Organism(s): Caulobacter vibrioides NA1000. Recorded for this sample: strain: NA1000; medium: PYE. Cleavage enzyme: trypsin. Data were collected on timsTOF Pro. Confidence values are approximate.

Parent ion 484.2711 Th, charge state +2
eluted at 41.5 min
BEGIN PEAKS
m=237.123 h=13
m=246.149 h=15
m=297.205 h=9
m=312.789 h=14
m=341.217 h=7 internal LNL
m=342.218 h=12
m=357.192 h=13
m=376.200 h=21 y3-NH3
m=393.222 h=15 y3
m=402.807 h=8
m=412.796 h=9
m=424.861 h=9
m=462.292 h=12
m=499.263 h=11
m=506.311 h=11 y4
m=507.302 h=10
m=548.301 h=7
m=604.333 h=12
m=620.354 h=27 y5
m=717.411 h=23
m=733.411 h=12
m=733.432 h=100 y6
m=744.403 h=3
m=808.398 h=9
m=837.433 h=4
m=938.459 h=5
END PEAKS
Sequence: AYLNLFAR, probability 0.99
Theoretical neutral mass: 966.5287 Da; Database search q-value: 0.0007; Protein: Proline--tRNA ligase (proS, B8GWT1); Protein's organism: Caulobacter vibrioides; Peptide ends: one end was not made by the enzyme; Residues whose order the peaks leave open: A1-Y2, F6-R8